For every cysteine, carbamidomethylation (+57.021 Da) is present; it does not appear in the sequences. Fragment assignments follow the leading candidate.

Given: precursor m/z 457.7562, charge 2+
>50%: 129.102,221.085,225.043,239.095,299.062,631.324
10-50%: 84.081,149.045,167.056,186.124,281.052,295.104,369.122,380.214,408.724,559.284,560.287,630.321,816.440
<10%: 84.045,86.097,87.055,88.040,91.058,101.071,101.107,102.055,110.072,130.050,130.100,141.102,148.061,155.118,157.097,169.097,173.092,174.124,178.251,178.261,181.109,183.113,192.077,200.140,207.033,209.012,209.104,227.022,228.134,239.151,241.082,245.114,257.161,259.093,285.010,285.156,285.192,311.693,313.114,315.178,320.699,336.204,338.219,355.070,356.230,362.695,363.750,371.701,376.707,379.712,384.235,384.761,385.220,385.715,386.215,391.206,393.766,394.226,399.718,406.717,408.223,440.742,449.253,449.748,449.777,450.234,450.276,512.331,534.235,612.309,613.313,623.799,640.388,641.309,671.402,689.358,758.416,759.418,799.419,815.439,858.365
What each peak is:
y1 148.06
y2 245.11
y5 559.28
y6 630.32
y7 758.42
y7^2 379.71
y8 815.44
y8^2 408.22
b2 157.10
b3 285.19
b4 356.23
y1-H2O 130.05
y6-H2O 612.31
b4-H2O 338.22
a2 129.10
internal-GKA 257.16
internal-TGR 315.18
internal-ATGR 386.22
immonium E-H2O 84.05
immonium K-NH3 84.08
immonium K 101.11
immonium E 102.06
Potential peptides:
- VGKATGRPE [near certain, 99%]
Formula: C38H67N13O13
Calculated monoisotopic mass: 913.4981 Da
Precursor mass error: -0.3 ppm
Bond coverage: 6 of 8
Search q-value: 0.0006
Taxon: Homo sapiens
Order not shown by the fragments: T5-R7

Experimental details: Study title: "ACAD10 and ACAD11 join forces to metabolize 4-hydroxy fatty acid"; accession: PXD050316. Organism: Homo sapiens. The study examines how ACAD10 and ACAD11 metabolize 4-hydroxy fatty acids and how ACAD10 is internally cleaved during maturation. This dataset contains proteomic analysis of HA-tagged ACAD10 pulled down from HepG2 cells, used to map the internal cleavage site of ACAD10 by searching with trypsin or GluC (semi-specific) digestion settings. Experimental condition: material: cell lysate affinity pull-down; extract: anti-HA pull-down. Digestion protease: Glu-C. Instrument = Orbitrap Fusion Lumos; fragmentation = HCD.